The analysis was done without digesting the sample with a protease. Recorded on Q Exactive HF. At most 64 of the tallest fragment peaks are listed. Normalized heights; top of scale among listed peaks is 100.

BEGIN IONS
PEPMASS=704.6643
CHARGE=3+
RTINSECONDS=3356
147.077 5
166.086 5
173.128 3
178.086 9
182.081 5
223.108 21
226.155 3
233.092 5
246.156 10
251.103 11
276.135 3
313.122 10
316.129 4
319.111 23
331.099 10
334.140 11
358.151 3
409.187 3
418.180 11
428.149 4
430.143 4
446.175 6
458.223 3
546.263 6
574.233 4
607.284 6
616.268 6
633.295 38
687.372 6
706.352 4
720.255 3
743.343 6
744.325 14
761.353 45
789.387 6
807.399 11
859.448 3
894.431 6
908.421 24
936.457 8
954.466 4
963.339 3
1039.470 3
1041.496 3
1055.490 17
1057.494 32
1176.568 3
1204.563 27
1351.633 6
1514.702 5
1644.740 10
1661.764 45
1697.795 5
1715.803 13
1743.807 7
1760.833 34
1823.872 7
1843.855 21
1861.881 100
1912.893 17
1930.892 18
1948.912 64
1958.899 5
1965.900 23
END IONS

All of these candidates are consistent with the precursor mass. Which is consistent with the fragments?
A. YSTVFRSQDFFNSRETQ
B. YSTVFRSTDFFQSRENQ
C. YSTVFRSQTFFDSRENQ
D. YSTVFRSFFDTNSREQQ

B = YSTVFRSTDFFQSRENQ. The b and y ion matches total 8 for A, 16 for B, 10 for C and 10 for D.

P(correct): 99%
Fragment matches: y1 = 147.077, a2 = 223.108, b2-H2O = 233.092, b2 = 251.103, FQ internal = 276.135, b3-H2O = 334.140, y4 = 546.263, y5-NH3 = 616.268, y5 = 633.295, y6-H2O = 743.343, y6-NH3 = 744.325, y6 = 761.353, y7 = 908.421, y8 = 1055.490, b9 = 1057.494, a10 = 1176.568, b10 = 1204.563, b11 = 1351.633, y12 = 1514.702, y13-NH3 = 1644.740, y13 = 1661.764, y14-NH3 = 1743.807, y14 = 1760.833, y15-H2O = 1843.855, y15 = 1861.881, y16-H2O = 1930.892, y16 = 1948.912, b16 = 1965.900